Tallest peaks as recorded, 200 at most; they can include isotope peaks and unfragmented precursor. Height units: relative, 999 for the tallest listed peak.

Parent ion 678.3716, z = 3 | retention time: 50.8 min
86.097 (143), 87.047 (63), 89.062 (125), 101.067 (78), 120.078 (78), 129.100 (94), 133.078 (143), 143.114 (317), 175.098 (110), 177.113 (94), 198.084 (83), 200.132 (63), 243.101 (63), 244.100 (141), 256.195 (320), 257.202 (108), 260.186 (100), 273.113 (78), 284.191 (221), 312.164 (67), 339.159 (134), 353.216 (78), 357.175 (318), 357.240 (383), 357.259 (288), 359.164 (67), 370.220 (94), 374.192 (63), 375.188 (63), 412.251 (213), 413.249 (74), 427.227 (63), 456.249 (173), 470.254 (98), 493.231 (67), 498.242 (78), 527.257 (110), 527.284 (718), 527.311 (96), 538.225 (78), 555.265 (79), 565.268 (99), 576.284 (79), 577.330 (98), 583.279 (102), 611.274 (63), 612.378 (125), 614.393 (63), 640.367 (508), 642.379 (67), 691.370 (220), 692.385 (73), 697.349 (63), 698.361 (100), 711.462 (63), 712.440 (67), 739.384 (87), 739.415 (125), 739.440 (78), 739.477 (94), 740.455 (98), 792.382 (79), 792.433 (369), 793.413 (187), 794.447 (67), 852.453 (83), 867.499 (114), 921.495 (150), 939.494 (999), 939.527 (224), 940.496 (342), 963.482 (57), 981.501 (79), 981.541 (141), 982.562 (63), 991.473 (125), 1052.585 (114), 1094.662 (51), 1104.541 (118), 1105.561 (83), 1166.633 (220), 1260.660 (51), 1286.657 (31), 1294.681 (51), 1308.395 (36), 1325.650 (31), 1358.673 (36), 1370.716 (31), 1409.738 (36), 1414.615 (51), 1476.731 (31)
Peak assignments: 357.259 (y(3)), 577.330 (y(5)), 691.370 (y(6)), 792.433 (y(7)), 939.494 (y(8)), 470.254 (y(8)++), 1052.585 (y(9)), 1166.633 (y(10)), 1294.681 (y(11)), 284.191 (b(2)), 412.251 (b(3)), 527.284 (b(4)), 640.367 (b(5)), 739.440 (b(6)), 867.499 (b(7)), 981.541 (b(8)), 129.100 (y(1)-H2O), 921.495 (y(8)-H2O), 143.114 (a(1)), 256.195 (a(2)), 612.378 (a(5)), 357.175 (int. IQD), 456.249 (int. QDLV), 86.097 (immonium L/I), 257.202 (a(2) M+1), 413.249 (b(3) M+1), 692.385 (y(6) M+1), 940.496 (y(8) M+1)
Sequence: [+57.0215]-IIQDLVQNIFTNGYPLK
Confidence: 75%

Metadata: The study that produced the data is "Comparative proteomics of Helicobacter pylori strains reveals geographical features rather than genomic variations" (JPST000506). Digest: trypsin.